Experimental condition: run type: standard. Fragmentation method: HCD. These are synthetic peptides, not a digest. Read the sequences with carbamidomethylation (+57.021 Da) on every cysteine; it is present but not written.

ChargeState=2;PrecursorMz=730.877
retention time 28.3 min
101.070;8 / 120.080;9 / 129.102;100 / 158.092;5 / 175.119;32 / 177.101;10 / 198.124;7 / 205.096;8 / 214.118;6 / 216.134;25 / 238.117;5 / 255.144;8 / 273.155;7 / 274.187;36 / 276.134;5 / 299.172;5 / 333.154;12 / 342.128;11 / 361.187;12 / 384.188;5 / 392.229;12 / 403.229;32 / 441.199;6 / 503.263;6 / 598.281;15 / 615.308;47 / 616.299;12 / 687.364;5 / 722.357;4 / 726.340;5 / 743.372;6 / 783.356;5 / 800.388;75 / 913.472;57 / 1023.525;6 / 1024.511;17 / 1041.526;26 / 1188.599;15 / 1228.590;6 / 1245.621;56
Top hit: SKGFQLGQPDEVR 0.99
Molecular formula: C63H101N19O21; Intensity explained: 78%; Bond coverage: 11 of 12; Order taken from the database: P9-D10
Peaks accounted for:
101.07,immonium Q
120.08,immonium F
158.09,y1-NH3
175.12,y1
177.10,int(GF-CO)
198.12,b2-H2O
205.10,int(GF)
216.13,b2
255.14,b3-H2O
273.16,b3
274.19,y2
276.13,int(FQ)
299.17,int(QLG)
333.15,int(GFQ)
342.13,int(PDE)
403.23,y3
441.20,int(PDEV)
598.28,y5-NH3
615.31,y5
687.36,y12++
722.36,p-NH3++
726.34,y6-NH3
743.37,y6
783.36,y7-NH3
800.39,y7
913.47,y8
1023.53,y9-H2O
1024.51,y9-NH3
1041.53,y9
1188.60,y10
1228.59,y11-NH3
1245.62,y11